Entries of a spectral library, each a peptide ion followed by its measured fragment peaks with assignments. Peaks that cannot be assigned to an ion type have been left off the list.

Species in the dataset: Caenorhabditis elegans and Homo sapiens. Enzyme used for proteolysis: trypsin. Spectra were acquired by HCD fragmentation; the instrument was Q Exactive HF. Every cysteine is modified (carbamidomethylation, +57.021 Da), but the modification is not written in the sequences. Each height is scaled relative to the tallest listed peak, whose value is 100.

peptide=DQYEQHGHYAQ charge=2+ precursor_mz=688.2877
101.071	15	Q immonium
110.072	16	H immonium
129.066	11	y1-H2O
130.050	26	y1-NH3
136.076	68	Y immonium
147.077	67	y1
200.102	7	y2-H2O
201.086	13	y2-NH3
216.099	17	a2
218.114	31	y2
226.083	9	b2-H2O
227.066	29	b2-NH3
244.093	100	b2
381.179	19	y3
407.156	14	b3
429.190	7	internal GHYA
498.201	27	b8^2
518.241	10	y4
575.256	12	y5
579.734	12	b9^2
615.253	8	b10^2
712.314	22	y6
823.345	16	y7-NH3
858.342	8	b7
951.397	7	y8-H2O
967.403	13	a8
969.416	11	y8
995.398	18	b8
1132.485	13	y9
Estimated confidence: 0.99

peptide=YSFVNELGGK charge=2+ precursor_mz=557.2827
84.045	5	E-H2O immonium
84.081	10	K-NH3 immonium
86.097	44	L/I immonium
87.056	3	N immonium
102.056	9	E immonium
120.081	100	F immonium
129.102	13	y1-H2O
130.087	9	y1-NH3
136.076	34	Y immonium
143.118	2	internal LG-CO
147.113	14	y1
171.112	3	internal LG
187.108	2	y2-NH3
204.135	2	y2
207.114	3	internal SF-CO
223.108	8	a2
226.083	2	internal NE-H2O
228.134	4	internal LGG
233.093	2	b2-H2O
235.107	6	internal SF
244.093	6	internal NE
244.131	1	y3-NH3
251.102	3	b2
261.155	6	y3
339.166	1	internal NEL-H2O
343.164	2	internal VNE
357.179	3	internal NEL
374.243	4	y4
380.161	2	b3-H2O
486.257	1	y5-NH3
503.285	4	y5
617.327	5	y6
716.398	4	y7
863.466	3	y8
950.500	2	y9
Estimated confidence: 0.99

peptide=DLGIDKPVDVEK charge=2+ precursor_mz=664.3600
101.108	6	K immonium
102.056	33	E immonium
129.102	84	y1-H2O
130.087	51	y1-NH3
147.113	83	y1
201.124	100	a2
229.118	44	b2
258.145	26	a3
276.156	18	y2
286.140	70	b3
312.155	14	internal PVD
344.146	5	internal DVE
371.229	7	a4
375.225	16	y3
399.223	7	b4
411.225	12	b8-NH3^2
440.251	7	internal DKPV
468.246	6	b9-H2O^2
490.253	12	y4
514.251	6	b5
540.267	9	internal PVDVE
550.304	19	y10^2
606.851	11	y11^2
686.374	43	y6
814.469	13	y7
929.496	25	y8
953.496	14	b9
1099.606	17	y10
Estimated confidence: 0.99

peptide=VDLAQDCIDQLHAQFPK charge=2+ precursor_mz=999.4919
147.113	67	y1
187.108	16	a2
215.103	44	b2
226.155	21	y2-H2O
244.165	100	y2
300.157	18	internal DLA
315.130	18	internal AQD
328.187	73	b3
391.235	29	y3
399.223	28	b4
428.214	21	internal DLAQ
519.292	22	y4
527.283	20	b5
590.324	29	y5
727.394	51	y6
802.338	12	b7
835.902	13	y14^2
951.500	19	y8-NH3
1083.562	49	y9
1196.625	22	y10
1471.685	52	y12
1607.751	14	b14
1670.806	13	y14
Estimated confidence: 0.99

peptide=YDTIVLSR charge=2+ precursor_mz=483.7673
72.081	57	V immonium
74.061	10	T immonium
86.097	99	L/I immonium
88.040	6	D immonium
112.088	6	R-NH3 immonium
136.076	100	Y immonium
158.092	7	y1-NH3
175.119	30	y1
245.124	3	y2-NH3
251.103	11	a2
279.098	21	b2
362.134	5	b3-H2O
375.236	7	y3
474.305	23	y4
587.390	7	y5
688.440	14	y6
803.464	8	y7
Estimated confidence: 0.99

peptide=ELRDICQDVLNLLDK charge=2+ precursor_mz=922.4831
129.103	68	y1-H2O
130.087	54	y1-NH3
147.113	100	y1
215.139	19	a2
262.140	85	y2
328.187	21	internal DVL
341.218	13	internal LNL
375.225	43	y3
488.309	19	y4
514.264	15	b4
515.735	46	b8^2
565.269	29	b9^2
602.354	23	y5
715.433	12	y6
735.373	17	b12^2
913.474	21	parent-H2O^2
1030.465	68	b8
1129.531	46	b9
1242.616	25	b10
1356.664	44	b11
1441.750	19	a12
1469.728	19	b12
1582.827	11	b13
1697.842	21	b14
Estimated confidence: 0.98